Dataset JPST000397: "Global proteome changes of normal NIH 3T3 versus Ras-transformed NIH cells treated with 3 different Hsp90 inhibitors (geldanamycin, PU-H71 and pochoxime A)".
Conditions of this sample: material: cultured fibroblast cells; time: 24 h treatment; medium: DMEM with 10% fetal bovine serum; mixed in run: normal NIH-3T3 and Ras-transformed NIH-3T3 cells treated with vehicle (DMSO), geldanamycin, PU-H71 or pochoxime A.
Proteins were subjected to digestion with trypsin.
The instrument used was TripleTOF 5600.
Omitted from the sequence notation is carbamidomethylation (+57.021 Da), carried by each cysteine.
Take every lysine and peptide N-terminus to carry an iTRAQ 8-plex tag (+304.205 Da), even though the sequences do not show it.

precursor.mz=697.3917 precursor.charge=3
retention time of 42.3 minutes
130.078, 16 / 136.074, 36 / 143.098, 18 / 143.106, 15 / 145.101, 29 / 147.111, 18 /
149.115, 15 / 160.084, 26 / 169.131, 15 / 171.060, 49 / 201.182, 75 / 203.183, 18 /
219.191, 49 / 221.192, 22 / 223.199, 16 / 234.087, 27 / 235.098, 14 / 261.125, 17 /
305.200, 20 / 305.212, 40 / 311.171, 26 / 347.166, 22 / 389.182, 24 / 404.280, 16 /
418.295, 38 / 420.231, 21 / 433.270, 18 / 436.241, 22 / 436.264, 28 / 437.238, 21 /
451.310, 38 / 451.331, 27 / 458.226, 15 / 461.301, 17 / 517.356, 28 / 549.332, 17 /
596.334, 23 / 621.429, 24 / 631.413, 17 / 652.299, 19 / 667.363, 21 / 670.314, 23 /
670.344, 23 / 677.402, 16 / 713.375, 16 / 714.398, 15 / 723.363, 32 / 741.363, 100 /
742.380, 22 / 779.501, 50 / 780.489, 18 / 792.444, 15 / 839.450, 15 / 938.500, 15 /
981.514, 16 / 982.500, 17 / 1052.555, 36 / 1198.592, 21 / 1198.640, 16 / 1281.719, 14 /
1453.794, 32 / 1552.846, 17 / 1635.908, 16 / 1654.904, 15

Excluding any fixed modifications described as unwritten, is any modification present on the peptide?
No reportable modification.

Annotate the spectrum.
| m/z | ion |
|---|---|
| 451.310 | y1 +K |
| 621.429 | y3 +GL |
| 779.501 | y5 +SA |
| 420.231 | b1 +D |
| 670.344 | b3 +YS |
| 741.363 | b4 +A |
| 1198.592 | b8 |
| 723.363 | b4-H2O |
| 136.074 | imm. Y |
| 305.212 | whole tag |

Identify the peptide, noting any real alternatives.
DYSAPVNFISAGLK
Conf.: confident, 98%

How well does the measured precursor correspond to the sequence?
The computed m/z is 697.3962; the error is therefore -6.5 ppm.